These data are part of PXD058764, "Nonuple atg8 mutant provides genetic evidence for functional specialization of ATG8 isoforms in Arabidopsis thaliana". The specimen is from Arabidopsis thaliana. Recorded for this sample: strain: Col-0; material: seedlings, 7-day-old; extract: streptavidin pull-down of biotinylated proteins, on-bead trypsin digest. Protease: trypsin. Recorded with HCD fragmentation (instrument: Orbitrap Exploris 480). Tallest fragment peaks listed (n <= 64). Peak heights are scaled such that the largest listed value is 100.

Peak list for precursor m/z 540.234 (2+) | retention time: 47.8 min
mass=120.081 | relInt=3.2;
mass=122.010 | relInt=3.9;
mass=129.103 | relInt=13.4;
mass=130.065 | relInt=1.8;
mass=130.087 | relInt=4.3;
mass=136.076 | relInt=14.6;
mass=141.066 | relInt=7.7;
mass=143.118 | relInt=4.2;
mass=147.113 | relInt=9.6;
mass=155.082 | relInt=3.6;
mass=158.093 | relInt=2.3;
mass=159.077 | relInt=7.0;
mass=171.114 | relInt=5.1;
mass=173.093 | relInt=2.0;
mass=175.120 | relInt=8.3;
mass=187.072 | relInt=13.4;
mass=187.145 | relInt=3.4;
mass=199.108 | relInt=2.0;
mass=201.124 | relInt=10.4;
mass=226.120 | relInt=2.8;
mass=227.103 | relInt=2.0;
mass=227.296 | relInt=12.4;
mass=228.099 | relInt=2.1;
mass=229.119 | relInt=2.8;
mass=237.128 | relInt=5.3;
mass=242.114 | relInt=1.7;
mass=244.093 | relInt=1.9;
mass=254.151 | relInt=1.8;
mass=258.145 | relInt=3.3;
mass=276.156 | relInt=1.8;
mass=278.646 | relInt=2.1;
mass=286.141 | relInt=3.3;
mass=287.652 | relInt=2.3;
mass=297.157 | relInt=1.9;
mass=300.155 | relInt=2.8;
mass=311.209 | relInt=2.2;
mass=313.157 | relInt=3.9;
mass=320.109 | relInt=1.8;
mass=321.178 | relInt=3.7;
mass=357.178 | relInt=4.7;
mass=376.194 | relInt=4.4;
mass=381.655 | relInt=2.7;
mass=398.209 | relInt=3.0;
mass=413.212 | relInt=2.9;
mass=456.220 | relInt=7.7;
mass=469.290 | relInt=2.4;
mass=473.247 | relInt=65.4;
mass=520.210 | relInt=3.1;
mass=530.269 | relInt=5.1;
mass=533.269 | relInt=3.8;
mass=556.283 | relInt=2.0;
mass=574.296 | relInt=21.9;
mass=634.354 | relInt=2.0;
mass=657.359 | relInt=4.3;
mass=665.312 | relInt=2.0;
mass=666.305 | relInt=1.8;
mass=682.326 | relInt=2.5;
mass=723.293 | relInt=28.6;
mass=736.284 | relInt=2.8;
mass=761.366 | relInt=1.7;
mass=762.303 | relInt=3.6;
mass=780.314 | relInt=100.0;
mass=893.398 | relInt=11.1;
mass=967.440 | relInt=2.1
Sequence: ADIGC(+45.99)TPGSGR [0.99]
Molecular formula: C41H70N14O16S2
Calculated mass: 1078.4536 Da
Cleavages seen: 7 of 10
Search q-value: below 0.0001
Protein: Complement C3 (C3, Q2UVX4)
Residues: 621-631
Order taken from the database: A1-D2, G8-G10
Matched peaks: {"y8": 780.314, "y5": 473.247, "y7": 723.293, "y6": 574.296, "b2": 187.072, "y9": 893.398, "internal DI-CO": 201.124, "y1": 175.120, "y5-NH3": 456.220, "a2": 159.077, "y5^2": 237.128, "internal IG": 171.114, "b4": 357.178, "y4": 376.194, "internal IG-CO": 143.118, "internal PG": 155.082, "y8-H2O": 762.303, "internal DIG": 286.141, "b3": 300.155, "internal DI": 229.119, "y8-H2O^2": 381.655, "y6^2": 287.652, "y1-NH3": 158.093, "y6-H2O^2": 278.646, "internal TP": 199.108, "y6-H2O": 556.283, "internal IGC(+45.99)": 320.109, "internal PGS": 242.114}